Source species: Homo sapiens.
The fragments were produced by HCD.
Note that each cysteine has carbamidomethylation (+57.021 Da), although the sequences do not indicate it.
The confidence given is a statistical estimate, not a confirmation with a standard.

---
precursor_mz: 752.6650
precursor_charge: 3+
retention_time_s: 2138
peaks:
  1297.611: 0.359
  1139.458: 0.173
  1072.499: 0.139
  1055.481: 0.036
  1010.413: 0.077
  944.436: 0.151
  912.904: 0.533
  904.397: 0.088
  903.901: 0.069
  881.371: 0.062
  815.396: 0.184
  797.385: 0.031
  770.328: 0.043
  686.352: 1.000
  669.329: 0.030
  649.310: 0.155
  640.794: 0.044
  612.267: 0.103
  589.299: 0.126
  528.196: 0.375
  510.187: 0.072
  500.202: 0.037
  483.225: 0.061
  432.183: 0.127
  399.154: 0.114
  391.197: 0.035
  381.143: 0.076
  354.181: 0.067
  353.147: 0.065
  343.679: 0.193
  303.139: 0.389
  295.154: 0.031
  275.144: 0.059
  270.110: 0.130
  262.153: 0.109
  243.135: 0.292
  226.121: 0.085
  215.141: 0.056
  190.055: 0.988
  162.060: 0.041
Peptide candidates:
- (+42.01)-M(+15.99)LEPGDEEPQQEEPPTESR	0.99
Mods: acetylation on the N-terminus and oxidation on M1
Formula: C92H142N24O40S
Error: +8.7 ppm
Share of listed intensity explained: 91%
Bond coverage: 11 of 18
Source protein: X antigen family member 3 (XAGE3, Q8WTP9)
Position in protein: 26-44
Protein's organism: Homo sapiens
Measured neutral mass: 2254.973 Da
Order taken from the database: P4-E8, P9-Q10, P15-T16, S18-R19
Peak annotations: [(686.35, "y6"), (190.06, "b1"), (912.90, "y16++"), (303.14, "b2"), (528.20, "int PGDEE"), (1297.61, "y11"), (243.14, "int LE"), (343.68, "y6++"), (815.40, "y7"), (649.31, "y11++"), (944.44, "y8"), (1072.50, "y9"), (270.11, "int PGD"), (432.18, "b3"), (589.30, "y5"), (399.15, "int EPGD"), (262.15, "y2"), (612.27, "int PQQEE"), (904.40, "y16-NH3++"), (226.12, "int PQ"), (903.90, "y16-H2O++"), (354.18, "int PQQ"), (483.23, "int EPQQ"), (275.14, "a2"), (215.14, "int LE-CO"), (640.79, "y11-NH3++"), (162.06, "a1"), (1055.48, "y9-NH3"), (391.20, "y3"), (797.39, "y7-H2O"), (295.15, "y5++"), (669.33, "y6-NH3")]